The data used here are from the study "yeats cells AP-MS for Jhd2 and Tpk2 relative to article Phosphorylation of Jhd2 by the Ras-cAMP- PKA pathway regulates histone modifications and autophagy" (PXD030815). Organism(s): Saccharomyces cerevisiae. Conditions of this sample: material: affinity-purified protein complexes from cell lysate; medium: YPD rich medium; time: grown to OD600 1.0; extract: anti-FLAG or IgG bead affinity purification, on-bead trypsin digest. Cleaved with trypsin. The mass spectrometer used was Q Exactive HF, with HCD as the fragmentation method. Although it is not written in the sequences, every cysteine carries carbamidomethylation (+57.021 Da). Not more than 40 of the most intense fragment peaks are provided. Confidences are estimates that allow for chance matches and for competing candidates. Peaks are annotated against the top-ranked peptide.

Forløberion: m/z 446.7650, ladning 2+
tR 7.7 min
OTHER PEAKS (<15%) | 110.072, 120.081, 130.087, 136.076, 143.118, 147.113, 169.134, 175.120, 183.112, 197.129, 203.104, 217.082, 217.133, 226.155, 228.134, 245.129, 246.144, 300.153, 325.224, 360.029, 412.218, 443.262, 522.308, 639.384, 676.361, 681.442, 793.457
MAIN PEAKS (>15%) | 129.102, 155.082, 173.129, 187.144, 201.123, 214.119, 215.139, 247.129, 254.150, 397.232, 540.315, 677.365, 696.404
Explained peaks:
129.10: y1-H2O
130.09: y1-NH3
147.11: y1
155.08: int(PG)
169.13: a2
197.13: b2
201.12: y2-NH3
226.16: a3
254.15: b3
397.23: y9^2
443.26: y5
540.32: y6
639.38: y7
696.40: y8
793.46: y9
Candidate peptides:
* VPGVPPGAAK (near certain)
Precursor mass error: -2.6 ppm
Matched intensity: 53%
Source protein: Eukaryotic translation initiation factor 2A (YGR054W, P53235)
Location: 522-531
Cleavage: one end was not made by the enzyme